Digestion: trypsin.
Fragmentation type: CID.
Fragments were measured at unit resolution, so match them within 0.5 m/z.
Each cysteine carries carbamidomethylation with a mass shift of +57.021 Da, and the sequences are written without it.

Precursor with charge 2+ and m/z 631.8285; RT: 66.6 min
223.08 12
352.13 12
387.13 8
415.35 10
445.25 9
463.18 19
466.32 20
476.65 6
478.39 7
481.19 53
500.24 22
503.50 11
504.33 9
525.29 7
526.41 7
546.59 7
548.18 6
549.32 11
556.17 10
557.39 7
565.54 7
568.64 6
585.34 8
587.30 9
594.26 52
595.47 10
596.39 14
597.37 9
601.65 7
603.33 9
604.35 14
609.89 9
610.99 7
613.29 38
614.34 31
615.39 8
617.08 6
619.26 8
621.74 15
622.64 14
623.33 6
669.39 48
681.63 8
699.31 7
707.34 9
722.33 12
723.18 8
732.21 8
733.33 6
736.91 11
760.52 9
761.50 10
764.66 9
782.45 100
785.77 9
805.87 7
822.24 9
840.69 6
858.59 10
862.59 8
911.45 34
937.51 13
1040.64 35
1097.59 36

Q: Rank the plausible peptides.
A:
1. IVLDDLIEEGF | near certain, 99%

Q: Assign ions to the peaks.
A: 223.08 (y2) | 352.13 (y3) | 463.18 (y4-H2O) | 481.19 (y4) | 556.17 (b5) | 594.26 (y5) | 669.39 (b6) | 707.34 (y6) | 782.45 (b7) | 822.24 (y7) | 911.45 (b8) | 937.51 (y8) | 1040.64 (b9) | 1097.59 (b10)

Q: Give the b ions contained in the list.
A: b5, b6, b7, b8, b9 and b10.

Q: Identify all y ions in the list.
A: y2, y3, y4, y5, y6, y7 and y8.

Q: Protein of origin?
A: (R,R)-butanediol dehydrogenase (bdhA, O34788), residues 319 to 329.

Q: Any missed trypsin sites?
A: None were missed.